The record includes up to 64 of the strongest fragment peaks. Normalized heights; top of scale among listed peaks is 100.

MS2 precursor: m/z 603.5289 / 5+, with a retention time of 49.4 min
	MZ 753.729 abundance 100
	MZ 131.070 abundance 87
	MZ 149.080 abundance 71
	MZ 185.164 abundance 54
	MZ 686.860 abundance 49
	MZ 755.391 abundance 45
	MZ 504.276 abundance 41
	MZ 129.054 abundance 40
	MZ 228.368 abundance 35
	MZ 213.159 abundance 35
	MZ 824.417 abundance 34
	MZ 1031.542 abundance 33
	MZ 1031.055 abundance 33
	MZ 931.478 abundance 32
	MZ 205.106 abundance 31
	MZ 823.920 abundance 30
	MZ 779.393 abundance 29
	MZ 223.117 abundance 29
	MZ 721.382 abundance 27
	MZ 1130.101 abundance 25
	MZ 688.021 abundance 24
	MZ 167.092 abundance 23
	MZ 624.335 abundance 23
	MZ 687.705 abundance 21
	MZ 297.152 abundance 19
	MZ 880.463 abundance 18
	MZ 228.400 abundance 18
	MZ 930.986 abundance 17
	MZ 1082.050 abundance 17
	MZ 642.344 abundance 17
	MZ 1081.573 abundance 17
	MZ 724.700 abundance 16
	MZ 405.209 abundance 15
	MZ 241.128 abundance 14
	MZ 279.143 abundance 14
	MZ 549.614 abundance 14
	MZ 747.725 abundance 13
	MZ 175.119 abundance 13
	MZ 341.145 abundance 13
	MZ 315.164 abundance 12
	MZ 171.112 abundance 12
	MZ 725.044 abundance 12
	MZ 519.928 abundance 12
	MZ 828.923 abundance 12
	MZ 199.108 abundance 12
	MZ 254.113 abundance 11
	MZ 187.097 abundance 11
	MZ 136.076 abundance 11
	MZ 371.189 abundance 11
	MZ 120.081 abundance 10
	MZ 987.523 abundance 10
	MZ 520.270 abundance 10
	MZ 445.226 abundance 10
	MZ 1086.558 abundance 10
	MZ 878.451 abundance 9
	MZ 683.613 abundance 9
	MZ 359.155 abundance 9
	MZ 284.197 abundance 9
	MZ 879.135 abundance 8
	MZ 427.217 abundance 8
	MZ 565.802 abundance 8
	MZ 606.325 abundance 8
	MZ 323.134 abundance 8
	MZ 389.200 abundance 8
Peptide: VIAPSSSLPTSLTIHHPRESSNVVVTER
Certainty: 99%
Also possible: none close
Mods: none
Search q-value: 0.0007
Protein: Desmoglein-1 (DSG1, Q02413)
Protein positions: 898-925
Taxon: Homo sapiens
Measured neutral mass: 3012.608 Da
Stretches of unproven order: V1-I2, P17-V24, T26-E27
Fragment assignments:
* 171.11 = internal-PT-CO
* 175.12 = y1
* 185.16 = a2
* 199.11 = internal-PT
* 213.16 = b2
* 284.20 = b3
* 359.16 = internal-PSSS
* 405.21 = y3
* 504.28 = y4
* 549.61 = y14^3+
* 624.34 = b7-H2O
* 642.34 = b7
* 686.86 = y12^2+
* 687.71 = y18^3+
* 721.38 = y19^3+
* 753.73 = y20^3+
* 755.39 = y13^2+
* 823.92 = y14^2+
* 824.42 = y14^2+ 13C
* 878.45 = y24^3+
* 880.46 = y15^2+
* 930.99 = y16^2+
* 987.52 = y17^2+
* 1031.06 = y18^2+
* 1081.57 = y19^2+
* 1130.10 = y20^2+

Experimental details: The study's record names Homo sapiens and Mus musculus. The study identifies protein partners of endogenous LINE-1 ORF1p in differentiated dopaminergic neurons (human LUHMES and mouse MN9D) by immunoprecipitation with ORF1p antibodies versus rabbit IgG control, followed by quantitative LC-MS/MS. Experimental condition: material: differentiated dopaminergic neurons. The protease here was trypsin. These are HCD spectra acquired on Orbitrap Exploris 480.